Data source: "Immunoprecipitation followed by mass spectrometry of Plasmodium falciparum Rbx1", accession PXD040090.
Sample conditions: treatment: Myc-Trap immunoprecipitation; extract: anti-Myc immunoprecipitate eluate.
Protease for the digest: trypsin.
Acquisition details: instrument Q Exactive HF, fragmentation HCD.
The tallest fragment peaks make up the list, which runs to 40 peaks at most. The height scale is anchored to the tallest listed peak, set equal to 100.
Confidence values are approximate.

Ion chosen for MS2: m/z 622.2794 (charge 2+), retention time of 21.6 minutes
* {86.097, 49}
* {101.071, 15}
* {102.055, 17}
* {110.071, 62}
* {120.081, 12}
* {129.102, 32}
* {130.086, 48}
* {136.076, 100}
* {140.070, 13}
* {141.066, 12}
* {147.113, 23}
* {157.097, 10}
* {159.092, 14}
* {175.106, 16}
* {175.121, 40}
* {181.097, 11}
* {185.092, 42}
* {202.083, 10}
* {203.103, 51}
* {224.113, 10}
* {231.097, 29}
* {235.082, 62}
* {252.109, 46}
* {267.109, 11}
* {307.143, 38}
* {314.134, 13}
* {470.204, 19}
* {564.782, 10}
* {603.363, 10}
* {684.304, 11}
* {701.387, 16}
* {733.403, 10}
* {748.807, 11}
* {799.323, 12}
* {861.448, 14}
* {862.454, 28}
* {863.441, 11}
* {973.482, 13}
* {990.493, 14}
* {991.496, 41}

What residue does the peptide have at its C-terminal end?
Lysine (K)

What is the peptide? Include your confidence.
TTELDDVYC[Carbamidomethyl]K - 99%

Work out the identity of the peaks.
147.113	y1
307.143	y2
470.204	y3
684.304	y5
799.323	y6
203.103	b2
129.102	y1-H2O
130.086	y1-NH3
185.092	b2-H2O
314.134	b3-H2O
175.106	a2
231.097	int. TE
86.097	imm L/I
102.055	imm E
136.076	imm Y

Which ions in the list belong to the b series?
b2.

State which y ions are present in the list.
y1, y2, y3, y5 and y6.

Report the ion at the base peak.
m/z 136.076: imm Y, the immonium ion of tyrosine.